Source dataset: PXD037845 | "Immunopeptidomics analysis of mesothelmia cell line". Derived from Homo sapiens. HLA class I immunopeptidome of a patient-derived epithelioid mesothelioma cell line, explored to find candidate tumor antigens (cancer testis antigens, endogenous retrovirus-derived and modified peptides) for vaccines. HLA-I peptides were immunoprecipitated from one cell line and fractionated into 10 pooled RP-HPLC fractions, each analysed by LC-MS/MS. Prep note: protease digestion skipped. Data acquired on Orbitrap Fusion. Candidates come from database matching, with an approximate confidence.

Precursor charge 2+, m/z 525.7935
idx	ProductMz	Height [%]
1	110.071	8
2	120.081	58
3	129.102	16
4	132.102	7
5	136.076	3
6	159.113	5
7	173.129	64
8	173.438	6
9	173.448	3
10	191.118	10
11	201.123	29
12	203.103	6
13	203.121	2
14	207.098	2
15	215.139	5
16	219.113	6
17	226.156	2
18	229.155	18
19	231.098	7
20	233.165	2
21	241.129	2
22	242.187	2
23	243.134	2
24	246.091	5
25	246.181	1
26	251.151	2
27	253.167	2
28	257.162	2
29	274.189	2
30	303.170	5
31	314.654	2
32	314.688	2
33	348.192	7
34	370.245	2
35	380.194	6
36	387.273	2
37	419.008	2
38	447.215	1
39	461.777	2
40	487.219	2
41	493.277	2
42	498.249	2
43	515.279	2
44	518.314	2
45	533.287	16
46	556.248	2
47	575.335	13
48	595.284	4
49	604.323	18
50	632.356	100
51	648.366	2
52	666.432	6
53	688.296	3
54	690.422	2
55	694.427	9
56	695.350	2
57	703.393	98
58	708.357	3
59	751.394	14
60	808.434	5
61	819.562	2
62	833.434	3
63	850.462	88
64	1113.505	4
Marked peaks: 274.189 -> y2 +RV | 387.273 -> y3 +L | 518.314 -> y4 +M | 575.335 -> y5 +G | 632.356 -> y6 +G | 703.393 -> y7 +A | 850.462 -> y8 +F | 201.123 -> b2 +SL | 348.192 -> b3 +F | 257.162 -> y2-NH3 | 370.245 -> y3-NH3 | 833.434 -> y8-NH3 | 173.129 -> a2 | 191.118 -> internal FA-CO | 219.113 -> internal FA | 246.091 -> internal GGM | 120.081 -> F immonium
Candidate: SLFAGGMLRV (very strong)
Formula: C47H79N13O12S | Mass error: +3.1 ppm | Bonds covered: 7 of 9 | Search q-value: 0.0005 | From protein: Transmembrane emp24 domain-containing protein 9 (TMED9, Q9BVK6) | Observed mass: 1049.572 Da | Stretches of unproven order: S1-L2, R9-V10